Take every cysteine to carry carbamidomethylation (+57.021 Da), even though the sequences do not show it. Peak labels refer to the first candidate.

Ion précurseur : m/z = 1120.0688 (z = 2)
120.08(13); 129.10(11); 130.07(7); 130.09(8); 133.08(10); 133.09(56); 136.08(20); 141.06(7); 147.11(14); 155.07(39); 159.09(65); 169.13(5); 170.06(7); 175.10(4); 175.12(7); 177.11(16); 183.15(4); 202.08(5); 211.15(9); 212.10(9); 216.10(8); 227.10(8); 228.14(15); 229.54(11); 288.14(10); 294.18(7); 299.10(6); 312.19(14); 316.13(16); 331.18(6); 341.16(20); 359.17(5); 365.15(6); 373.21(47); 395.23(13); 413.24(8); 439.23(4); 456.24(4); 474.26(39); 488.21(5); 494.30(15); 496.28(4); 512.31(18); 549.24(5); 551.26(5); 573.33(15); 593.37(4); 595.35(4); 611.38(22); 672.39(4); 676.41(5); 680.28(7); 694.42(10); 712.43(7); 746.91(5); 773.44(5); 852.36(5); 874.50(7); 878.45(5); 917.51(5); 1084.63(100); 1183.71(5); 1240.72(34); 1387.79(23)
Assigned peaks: y1 = 147.11, y3 = 373.21, y4 = 474.26, y5 = 573.33, y6 = 672.39, y7 = 773.44, y8 = 874.50, y10 = 1084.63, y11 = 1183.71, y12 = 1240.72, y13 = 1387.79, b3 = 359.17, b4 = 488.21, b7 = 852.36, y1-H2O = 129.10, y1-NH3 = 130.09, y4-H2O = 456.24, b3-H2O = 341.16, a3 = 331.18, internal-PL-CO = 183.15, internal-SN = 202.08, internal-PL = 211.15, internal-PE = 227.10, internal-TW = 288.14, internal-PLT-H2O = 294.18, internal-PLT = 312.19, internal-WE = 316.13, internal-SNY = 365.15, internal-PLTT = 413.24, internal-PLTTV = 512.31, internal-PLTTVV = 611.38, immonium F = 120.08, immonium Y = 136.08, immonium W = 159.09
Peptide: ATWESNYFGVPLTTVVTPEK (0.99)
PTMs: none | Molecular formula: C104H155N23O32 | Precursor error: +1.0 ppm | Intensity explained: 66% | Cleavages seen: 13 of 19 | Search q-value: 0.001 | Organism: Homo sapiens

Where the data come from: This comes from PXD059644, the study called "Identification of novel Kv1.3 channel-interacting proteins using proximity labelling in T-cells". The sample analysed here came from Homo sapiens. Recorded for this sample: strain: Jurkat clone E6-1; material: cells; medium: RPMI-1640 with 10% FBS. The sample was digested using trypsin. Instrument for these spectra: Q Exactive. Fragments with a clear isotope pattern were recalculated as singly charged ions.